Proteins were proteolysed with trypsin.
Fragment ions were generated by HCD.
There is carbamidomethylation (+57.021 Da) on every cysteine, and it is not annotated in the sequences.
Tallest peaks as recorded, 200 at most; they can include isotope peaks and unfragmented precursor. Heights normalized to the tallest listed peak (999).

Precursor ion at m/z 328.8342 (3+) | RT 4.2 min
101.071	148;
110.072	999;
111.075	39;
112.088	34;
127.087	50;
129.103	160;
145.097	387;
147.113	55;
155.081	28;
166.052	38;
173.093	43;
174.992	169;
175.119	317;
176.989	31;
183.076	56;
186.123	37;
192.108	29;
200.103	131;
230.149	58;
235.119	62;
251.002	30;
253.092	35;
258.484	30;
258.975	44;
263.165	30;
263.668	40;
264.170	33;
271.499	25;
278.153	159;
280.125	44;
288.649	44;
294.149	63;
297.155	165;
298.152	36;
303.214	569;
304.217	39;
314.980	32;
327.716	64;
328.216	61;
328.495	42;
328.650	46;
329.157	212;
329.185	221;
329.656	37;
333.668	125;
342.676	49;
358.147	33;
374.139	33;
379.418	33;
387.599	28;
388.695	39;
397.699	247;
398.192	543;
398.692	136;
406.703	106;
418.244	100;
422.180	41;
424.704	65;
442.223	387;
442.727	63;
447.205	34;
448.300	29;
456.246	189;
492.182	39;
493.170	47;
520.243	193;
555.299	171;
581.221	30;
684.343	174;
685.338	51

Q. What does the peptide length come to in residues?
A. The peptide has 8 residues.

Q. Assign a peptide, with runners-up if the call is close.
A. TAQEHDKR (prob. 99%)

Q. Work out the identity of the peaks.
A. 175.119 = y1, 303.214 = y2, 418.244 = y3, 555.299 = y4, 278.153 = y4 2+, 684.343 = y5, 342.676 = y5 2+, 406.703 = y6 2+, 442.223 = y7 2+, 173.093 = b2, 333.668 = y5-H2O 2+, 397.699 = y6-H2O 2+, 398.192 = y6-NH3 2+, 155.081 = b2-H2O, 145.097 = a2, 200.103 = AQ internal, 253.092 = HD internal, 101.071 = Imm-Q, 110.072 = Imm-H, 112.088 = Imm-R-NH3, 111.075 = Imm-H 13C, 304.217 = y2 13C, 398.692 = y6-NH3 2+ 13C, 442.727 = y7 2+ 13C